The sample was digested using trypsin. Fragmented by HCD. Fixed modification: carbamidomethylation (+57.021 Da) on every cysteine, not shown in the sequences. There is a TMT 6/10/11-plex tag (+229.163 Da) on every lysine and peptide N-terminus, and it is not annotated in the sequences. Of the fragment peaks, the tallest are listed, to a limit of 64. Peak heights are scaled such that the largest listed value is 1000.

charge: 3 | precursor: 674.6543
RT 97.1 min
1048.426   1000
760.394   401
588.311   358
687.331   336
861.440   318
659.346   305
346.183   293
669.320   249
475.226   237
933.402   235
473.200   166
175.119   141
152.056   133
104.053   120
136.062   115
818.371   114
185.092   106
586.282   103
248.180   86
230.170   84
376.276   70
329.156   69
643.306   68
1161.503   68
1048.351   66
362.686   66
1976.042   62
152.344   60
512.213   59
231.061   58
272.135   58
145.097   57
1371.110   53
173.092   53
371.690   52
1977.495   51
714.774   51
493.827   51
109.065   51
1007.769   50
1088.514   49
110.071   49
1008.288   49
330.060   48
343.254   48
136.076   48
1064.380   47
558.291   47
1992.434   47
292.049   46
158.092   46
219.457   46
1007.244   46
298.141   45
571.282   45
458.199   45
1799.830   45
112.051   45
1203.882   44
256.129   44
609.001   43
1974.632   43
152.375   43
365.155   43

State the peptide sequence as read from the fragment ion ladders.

The precursor ion at m/z 674.6543 carries charge 3+, so its neutral mass is 2020.941 Da.

y ladder (C-terminus first), start = water + proton (19.018):
y1 175.119: +156.101 = R
y3 346.183: +171.064 = possibly G + N (order not shown)
y4 475.226: +129.043 = E
y5 588.311: +113.085 = L/I
y6 659.346: +71.035 = A
y7 760.394: +101.048 = T
y8 861.440: +101.046 = T
Gap from the last y ion to MH+: 1160.51 = a gap, not read here

Reading from the N-terminal end, the b series starts at a proton (1.007):
b1 473.200: +472.193 = Y(+79.97) with the terminal +229.16
b2 586.282: +113.082 = L/I
b3 687.331: +101.049 = T
b4 818.371: +131.040 = M
b5 933.402: +115.031 = D
b6 1048.426: +115.024 = D
b7 1161.503: +113.077 = L/I

Partial sequence: Y[Phospho]LTMDDLTTALE[171.064]R. Read L as L or I.

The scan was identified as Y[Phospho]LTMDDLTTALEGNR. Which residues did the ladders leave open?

The gap of 171.064 is GN, calculated 171.064.
Calculated mass 2020.938 Da; observed 2020.941 Da.

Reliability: 99%
Peak identities: Imm-M 104.05, Imm-Y 136.08, internal TA-CO 145.10, y1-NH3 158.09, internal TA 173.09, y1 175.12, whole tag 230.17, internal DD 231.06, y2-NH3 272.14, y3-NH3 329.16, y3 346.18, y4-NH3 458.20, b1 473.20, y4 475.23, a2 558.29, y5-NH3 571.28, b2 586.28, y5 588.31, y6 659.35, b3-H2O 669.32, b3 687.33, y7 760.39, b4 818.37, y8 861.44, b5 933.40, b6 1048.43, b7 1161.50